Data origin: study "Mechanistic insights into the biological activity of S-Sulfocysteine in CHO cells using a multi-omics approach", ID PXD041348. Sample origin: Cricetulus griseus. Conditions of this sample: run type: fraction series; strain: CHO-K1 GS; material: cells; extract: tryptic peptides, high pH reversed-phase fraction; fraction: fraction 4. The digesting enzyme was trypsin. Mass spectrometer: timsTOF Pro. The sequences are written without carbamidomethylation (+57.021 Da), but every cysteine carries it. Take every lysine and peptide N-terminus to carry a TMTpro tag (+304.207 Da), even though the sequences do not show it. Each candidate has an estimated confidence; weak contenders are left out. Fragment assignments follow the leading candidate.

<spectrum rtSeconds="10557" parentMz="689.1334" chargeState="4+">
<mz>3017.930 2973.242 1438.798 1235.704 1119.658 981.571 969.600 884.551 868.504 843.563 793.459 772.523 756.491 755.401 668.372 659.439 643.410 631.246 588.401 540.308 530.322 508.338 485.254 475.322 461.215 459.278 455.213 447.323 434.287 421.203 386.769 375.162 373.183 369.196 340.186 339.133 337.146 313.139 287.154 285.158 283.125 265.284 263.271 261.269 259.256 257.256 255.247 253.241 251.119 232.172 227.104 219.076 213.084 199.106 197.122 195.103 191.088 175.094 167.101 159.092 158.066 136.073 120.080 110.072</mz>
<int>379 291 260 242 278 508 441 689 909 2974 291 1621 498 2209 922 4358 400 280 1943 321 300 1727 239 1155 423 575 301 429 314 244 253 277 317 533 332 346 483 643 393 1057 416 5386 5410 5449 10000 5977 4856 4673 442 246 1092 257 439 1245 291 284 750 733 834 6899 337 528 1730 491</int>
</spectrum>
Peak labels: imm W = 159.092 | internal PEL = 340.186 | y4-18^2 = 369.196 | y1-17 = 434.287 | a2 = 447.323 | internal DPEL = 455.213 | b2 = 475.322 | y2 = 508.338 | b3 = 588.401 | b4 = 659.439 | y3 = 668.372 | y4 = 755.401 | b5 = 772.523 | b6 = 843.563 | y6 = 981.571
Putative peptide: GILAIAWSMADPELLLSCGK
Assignment confidence: high, 99%
Mods: only the fixed ones
Calculated monoisotopic mass: 2752.5153 Da
Mass error: -3.9 ppm
Share of listed intensity explained: 29%
Bond coverage: 9 of 19
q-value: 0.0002
Source protein: Protein transport protein Sec31A (Sec31a, A0A9J7KCA8)
Location: 262-281
Order not shown by the fragments: G1-I2, W7-L14, G19-K20